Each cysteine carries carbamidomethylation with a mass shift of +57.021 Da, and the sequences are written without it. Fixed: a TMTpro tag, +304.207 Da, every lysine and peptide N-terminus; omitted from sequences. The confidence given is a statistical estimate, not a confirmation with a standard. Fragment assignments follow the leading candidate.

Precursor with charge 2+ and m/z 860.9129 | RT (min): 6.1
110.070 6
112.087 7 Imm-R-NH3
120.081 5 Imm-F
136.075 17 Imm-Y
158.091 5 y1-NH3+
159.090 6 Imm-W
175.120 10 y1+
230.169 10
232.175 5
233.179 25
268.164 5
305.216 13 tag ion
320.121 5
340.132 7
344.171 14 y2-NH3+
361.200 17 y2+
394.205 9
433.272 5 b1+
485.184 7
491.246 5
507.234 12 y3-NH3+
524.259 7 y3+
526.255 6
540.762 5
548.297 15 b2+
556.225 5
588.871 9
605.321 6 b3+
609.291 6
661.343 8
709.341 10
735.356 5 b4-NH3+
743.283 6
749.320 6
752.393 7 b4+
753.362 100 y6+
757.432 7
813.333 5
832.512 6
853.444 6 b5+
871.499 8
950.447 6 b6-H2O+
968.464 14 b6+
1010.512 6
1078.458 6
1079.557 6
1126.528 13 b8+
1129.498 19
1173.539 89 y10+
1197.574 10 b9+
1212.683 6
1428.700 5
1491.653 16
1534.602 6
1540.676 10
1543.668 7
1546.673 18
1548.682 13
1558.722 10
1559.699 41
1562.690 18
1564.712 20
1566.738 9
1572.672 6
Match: QDGFTDTGAYWR
Posterior probability: 0.99
Alternative assignments: none found
Calculated mass: 1719.8177 Da
Precursor mass error: -3.8 ppm
Explained intensity: 50%
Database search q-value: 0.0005
Source protein: Angiotensin-converting enzyme (ACE, P12821)
Protein positions: 217-228
Species: Homo sapiens
Precursor neutral mass: 1719.811 Da
Order taken from the database: T7-G8

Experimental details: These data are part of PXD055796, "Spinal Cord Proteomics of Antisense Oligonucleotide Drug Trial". This sample is of Homo sapiens origin. Sample details: run type: fraction series; material: spinal cord tissue; extract: high-pH reversed-phase peptide fraction; fraction: 60. The digest was prepared with trypsin. The measurements used Orbitrap Astral as the mass spectrometer and HCD for fragmentation.